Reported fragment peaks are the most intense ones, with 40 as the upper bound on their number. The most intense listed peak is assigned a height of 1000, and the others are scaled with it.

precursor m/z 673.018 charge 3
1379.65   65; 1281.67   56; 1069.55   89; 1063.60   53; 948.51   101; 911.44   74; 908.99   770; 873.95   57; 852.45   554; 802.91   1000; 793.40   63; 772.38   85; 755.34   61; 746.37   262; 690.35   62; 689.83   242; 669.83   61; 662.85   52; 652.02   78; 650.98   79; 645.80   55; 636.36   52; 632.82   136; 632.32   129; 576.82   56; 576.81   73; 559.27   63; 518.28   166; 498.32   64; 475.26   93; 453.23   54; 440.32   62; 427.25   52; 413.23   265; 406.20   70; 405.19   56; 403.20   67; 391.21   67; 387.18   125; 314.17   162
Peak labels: 802.91 y13++ | 908.99 y15++ | 852.45 y14++ | 413.23 b4+ | 746.37 y12++ | 689.83 y11++ | 518.28 y4+ | 314.17 b3+ | 632.82 y10++ 13C | 632.32 y10++ | 387.18 y3-H2O+ | 948.51 b9+ | 1069.55 y8+ | 793.40 y6+
Interpretation: AELVLLDHGLYQFLEEK 0.99
Elemental formula: C94H145N21O28
Share of listed intensity explained: 71%
Cleavages seen: 9 of 16

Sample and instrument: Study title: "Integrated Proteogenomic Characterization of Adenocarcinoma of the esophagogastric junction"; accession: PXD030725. Sample: Homo sapiens. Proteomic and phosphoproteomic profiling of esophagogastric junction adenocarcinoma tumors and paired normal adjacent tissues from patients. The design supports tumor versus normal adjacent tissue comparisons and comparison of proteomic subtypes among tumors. Tissue ground under liquid nitrogen, lysed, TCA precipitated, trypsin digested; phosphopeptides enriched by IMAC; nanoElute reversed-phase gradient, timsTOF Pro in PASEF mode. The sample: material: esophagogastric junction tissue. Digestion of the proteins employed trypsin.